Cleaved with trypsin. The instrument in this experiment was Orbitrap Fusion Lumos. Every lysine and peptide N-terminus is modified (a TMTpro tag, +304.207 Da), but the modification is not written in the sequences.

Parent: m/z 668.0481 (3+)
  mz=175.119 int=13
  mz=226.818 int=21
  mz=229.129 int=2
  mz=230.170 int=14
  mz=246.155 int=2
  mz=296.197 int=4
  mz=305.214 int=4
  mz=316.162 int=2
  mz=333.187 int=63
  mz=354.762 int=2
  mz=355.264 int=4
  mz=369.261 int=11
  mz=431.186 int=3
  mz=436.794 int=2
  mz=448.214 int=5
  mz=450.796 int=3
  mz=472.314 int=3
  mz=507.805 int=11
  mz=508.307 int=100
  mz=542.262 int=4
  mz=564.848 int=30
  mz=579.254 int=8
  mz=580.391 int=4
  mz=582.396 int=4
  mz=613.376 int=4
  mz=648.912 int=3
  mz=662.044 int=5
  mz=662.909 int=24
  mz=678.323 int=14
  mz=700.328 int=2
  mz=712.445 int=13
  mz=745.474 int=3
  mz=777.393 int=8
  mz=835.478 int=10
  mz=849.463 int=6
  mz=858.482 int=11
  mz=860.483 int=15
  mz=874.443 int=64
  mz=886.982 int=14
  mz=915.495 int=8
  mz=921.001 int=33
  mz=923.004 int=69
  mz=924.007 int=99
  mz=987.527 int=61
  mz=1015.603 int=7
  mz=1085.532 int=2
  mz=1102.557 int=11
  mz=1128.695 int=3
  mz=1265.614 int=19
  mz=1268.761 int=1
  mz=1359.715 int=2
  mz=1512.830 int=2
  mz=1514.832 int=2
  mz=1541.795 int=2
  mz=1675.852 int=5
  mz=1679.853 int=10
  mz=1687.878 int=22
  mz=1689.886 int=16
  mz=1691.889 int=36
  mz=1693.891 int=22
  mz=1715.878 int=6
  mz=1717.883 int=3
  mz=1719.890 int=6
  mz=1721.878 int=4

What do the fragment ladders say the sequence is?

The precursor, m/z 668.0481 with charge state 3+, has neutral mass 2001.122 Da.

Start at 19.018 (water plus a proton) and follow the y series from the C-terminus:
y1 175.119: +156.101 = R
y2 246.155: +71.036 = A
y3 333.187: +87.032 = S
y4 448.214: +115.027 = D
y5 579.254: +131.040 = M
y6 678.323: +99.069 = V
y7 777.393: +99.070 = V
y8 874.443: +97.050 = P
y9 987.527: +113.084 = L/I
y10 1102.557: +115.030 = D
y11 1265.614: +163.057 = Y
From the last y ion to the intact peptide (MH+): 736.52 = K(+304.21) with the terminal +304.21

b series (read from the N-terminus; start 1.007, a proton):
b(n) 1015.603: +1014.596 = a gap, left open
b(n) 1128.695: +113.092 = L/I

The matched peptide is KYDIPVVMDSAR, calculated mass 2001.121 Da. The steps do not tell L from I, so the letters chosen there are not shown by the ladders.

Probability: 99%
Fragment assignments: {"y1": 175.119, "y2": 246.155, "y3": 333.187, "y4": 448.214, "y5": 579.254, "y6": 678.323, "y7": 777.393, "y8": 874.443, "y9": 987.527, "y10": 1102.557, "y11": 1265.614, "b1++": 369.261, "b2++": 450.796, "b3": 1015.603, "b3++": 508.307, "b4": 1128.695, "b4++": 564.848, "b5++": 613.376, "b6++": 662.909, "b7++": 712.445, "b9++": 835.478, "y2-NH3": 229.129, "y3-NH3": 316.162, "y4-NH3": 431.186, "y10-NH3": 1085.532, "parent-H2O+++": 662.044, "int PVV": 296.197, "int PVVMD": 542.262, "whole tag": 305.214}